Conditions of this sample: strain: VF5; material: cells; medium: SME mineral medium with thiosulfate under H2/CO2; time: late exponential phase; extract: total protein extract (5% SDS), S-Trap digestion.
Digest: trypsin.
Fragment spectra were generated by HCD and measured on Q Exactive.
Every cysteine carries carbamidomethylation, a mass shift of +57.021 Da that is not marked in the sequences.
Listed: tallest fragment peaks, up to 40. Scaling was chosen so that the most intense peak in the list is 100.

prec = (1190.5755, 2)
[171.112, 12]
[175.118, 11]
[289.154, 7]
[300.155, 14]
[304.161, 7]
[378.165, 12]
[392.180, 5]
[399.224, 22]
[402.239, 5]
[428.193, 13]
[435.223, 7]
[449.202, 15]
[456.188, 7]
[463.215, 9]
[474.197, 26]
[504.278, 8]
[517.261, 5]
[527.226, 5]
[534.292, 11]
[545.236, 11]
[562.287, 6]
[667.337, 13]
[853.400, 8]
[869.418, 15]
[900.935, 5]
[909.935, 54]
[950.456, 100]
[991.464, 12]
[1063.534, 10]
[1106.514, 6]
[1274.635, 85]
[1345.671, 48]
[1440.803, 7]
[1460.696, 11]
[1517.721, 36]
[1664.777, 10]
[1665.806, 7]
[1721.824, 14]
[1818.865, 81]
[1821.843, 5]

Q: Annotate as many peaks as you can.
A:
- y1 +R, 175.118
- y2 +E, 304.161
- y4 +TV, 504.278
- y5 +Y, 667.337
- y7 +GE, 853.400
- y8 +P, 950.456
- y9 +L, 1063.534
- y11 +PN, 1274.635
- y12 +A, 1345.671
- y13 +D, 1460.696
- y14 +G, 1517.721
- y15 +F, 1664.777
- y16 +G, 1721.824
- y17 +P, 1818.865
- y17^2, 909.935
- y18^2 +Y, 991.464
- b2 +VA, 171.112
- b4 +LD, 399.224
- b5 +Y, 562.287
- b11, 1106.514
- y17-18^2, 900.935
- a5, 534.292
- int ALD, 300.155
- int LDY, 392.180
- int ALDY, 463.215
- int PGFGD, 474.197
- int PGFGDA, 545.236

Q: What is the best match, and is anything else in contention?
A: VALDYPGFGDAPNLPGEYTVER
Match probability: 99%